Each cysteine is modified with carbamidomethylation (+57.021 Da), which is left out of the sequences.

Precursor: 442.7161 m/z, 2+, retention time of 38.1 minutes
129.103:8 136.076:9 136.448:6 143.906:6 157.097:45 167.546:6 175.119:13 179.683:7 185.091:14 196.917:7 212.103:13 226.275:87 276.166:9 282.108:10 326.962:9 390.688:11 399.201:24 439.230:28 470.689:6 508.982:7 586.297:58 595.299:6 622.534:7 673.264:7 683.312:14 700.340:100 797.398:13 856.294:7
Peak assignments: 136.076 immonium Y; 157.097 a2; 175.119 y1; 185.091 b2; 212.103 PN internal; 276.166 y2; 282.108 b3-NH3; 390.688 y6-NH3++; 399.201 y6++; 439.230 y3; 586.297 y4; 683.312 y5-NH3; 700.340 y5; 797.398 y6
Proposed peptide: SPNFYTR
Conf.: 0.99
Other possibilities: nothing close
Modifications: none; Formula: C40H57N11O12; Calculated monoisotopic mass: 883.4188 Da; Matched intensity: 67%; Bonds covered: 6 of 6; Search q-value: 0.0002; Neutral mass: 883.418 Da; Order not fixed by the main ion series: none

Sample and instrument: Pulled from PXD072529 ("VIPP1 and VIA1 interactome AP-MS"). Organisms in this study: Synechocystis sp. PCC 6803 and Chlamydomonas reinhardtii. Peptides were generated by digestion with trypsin. The technique used to fragment the peptides was HCD.